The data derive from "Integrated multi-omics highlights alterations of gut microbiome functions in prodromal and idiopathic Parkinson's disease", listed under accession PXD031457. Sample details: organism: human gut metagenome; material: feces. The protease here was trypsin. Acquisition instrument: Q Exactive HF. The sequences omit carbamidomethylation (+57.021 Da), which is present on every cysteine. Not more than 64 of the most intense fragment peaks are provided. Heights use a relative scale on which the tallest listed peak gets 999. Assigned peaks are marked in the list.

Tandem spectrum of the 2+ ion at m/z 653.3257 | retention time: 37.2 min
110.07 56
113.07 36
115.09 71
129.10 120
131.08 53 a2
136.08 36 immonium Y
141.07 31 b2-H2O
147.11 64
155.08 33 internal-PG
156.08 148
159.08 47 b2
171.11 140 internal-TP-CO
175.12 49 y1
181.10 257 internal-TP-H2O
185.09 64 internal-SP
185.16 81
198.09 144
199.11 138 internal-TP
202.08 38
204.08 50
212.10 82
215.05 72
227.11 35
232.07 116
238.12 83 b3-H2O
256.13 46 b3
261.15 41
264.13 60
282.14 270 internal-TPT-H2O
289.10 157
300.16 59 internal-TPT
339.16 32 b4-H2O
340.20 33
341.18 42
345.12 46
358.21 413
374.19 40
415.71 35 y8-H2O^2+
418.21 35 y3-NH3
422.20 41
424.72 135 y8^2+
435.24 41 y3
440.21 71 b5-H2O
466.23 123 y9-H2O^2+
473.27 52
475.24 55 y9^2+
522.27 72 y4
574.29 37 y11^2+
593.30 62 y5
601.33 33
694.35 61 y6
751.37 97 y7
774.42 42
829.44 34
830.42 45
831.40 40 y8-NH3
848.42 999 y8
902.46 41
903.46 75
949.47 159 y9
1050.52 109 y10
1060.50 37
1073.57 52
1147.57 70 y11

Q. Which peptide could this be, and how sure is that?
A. GTPTTPGTASPYR, probability 0.99

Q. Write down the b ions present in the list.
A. b2 and b3.

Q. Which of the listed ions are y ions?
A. y1, y3, y4, y5, y6, y7, y8, y9, y10 and y11.

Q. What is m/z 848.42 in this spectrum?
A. The ion at m/z 848.42 is y8, corresponding to the last 8 residues (PGTASPYR), charge 1+.

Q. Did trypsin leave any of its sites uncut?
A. No site was missed.